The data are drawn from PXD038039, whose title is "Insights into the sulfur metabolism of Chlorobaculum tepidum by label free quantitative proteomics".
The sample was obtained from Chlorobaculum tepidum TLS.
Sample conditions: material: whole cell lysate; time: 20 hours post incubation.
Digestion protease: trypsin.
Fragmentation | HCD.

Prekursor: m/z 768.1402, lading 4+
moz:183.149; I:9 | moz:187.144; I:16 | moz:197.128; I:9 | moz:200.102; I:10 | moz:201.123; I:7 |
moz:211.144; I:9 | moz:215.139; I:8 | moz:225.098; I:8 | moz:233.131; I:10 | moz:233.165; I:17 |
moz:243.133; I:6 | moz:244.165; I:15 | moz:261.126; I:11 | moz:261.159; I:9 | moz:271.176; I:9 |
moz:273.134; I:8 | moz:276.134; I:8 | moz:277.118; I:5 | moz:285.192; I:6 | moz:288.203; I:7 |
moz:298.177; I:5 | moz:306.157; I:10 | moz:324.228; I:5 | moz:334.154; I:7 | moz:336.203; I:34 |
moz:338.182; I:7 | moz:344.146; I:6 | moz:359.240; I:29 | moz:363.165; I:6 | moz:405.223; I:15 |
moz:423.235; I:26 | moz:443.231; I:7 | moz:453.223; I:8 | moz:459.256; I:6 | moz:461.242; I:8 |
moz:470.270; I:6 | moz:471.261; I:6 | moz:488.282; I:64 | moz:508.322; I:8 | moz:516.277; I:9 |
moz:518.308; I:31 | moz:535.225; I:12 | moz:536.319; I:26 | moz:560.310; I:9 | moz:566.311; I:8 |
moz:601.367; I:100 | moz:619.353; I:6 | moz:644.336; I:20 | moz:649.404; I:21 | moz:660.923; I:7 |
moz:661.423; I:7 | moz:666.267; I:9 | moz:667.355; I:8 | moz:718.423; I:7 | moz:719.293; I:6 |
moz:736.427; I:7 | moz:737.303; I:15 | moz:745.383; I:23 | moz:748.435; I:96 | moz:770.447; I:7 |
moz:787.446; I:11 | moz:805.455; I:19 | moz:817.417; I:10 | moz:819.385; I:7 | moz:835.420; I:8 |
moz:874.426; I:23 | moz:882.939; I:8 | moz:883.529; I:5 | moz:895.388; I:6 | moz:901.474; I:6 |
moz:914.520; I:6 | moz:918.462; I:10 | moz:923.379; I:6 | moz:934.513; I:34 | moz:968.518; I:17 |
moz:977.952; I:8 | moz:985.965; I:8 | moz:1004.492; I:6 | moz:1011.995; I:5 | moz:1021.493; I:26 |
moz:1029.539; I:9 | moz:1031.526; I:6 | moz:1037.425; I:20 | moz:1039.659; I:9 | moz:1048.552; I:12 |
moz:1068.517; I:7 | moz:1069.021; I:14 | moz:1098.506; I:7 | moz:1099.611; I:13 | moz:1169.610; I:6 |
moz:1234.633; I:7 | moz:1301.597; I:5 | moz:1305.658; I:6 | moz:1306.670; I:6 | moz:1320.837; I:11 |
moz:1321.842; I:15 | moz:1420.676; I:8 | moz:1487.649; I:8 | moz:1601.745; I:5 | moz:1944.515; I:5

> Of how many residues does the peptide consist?
26 residues in total.

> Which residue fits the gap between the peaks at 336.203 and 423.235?
The interval measures 87.032 and matches serine (S), residue mass 87.032.

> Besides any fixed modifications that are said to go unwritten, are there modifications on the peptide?
Nope.

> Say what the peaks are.
y_5 601.367; y_6 748.435; y_4 488.282; b_3 336.203; y_7 934.513; b_5-H2O 518.308; y_3 359.240; b_4 423.235; b_5 536.319; b_16-NH3++ 874.426; b_6 649.404; y_10-H2O++ 644.336; b_8-H2O 805.455; int(FI-CO) 233.165; b_9-H2O 968.518; b_4-H2O 405.223; b_19++ iso1 1069.021; b_10 1099.611; y_8 1048.552; int(PNGHE) 535.225; int(WF-CO) 306.157; b_15++ 817.417; b_17++ 918.462; int(LP-CO) 183.149; int(LP) 211.144; int(FI) 261.159; y_2-NH3 271.176; int(PNGHEM) 666.267; int(HS) 225.098; int(IE-CO) 215.139; int(SYLP) 461.242; y_16++ 985.965; a_5 508.322; b_16++ 882.939; int(SI) 201.123; b_19++ 1068.517; b_7-H2O 718.423; int(HSI) 338.182; b_7 736.427; int(WF) 334.154; y_2 288.203; y_9 1234.633; int(IE) 243.133; y_10 iso1 1306.670; y_10 1305.658; y_8-NH3 1031.526; y_4-H2O 470.270; y_4-NH3 471.261

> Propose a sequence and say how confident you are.
#1 VVHSIISSYLPNGHEMAWNWFIEALR - 99%

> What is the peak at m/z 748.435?
m/z: 748.435 | Ion: y_6 | Description: the last 6 residues (FIEALR), charge 1+

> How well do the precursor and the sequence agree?
Calculation gives m/z 768.1405, hence an error of -0.5 ppm.

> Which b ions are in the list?
b3, b4, b5, b6, b7, b10, b15, b16, b17 and b19.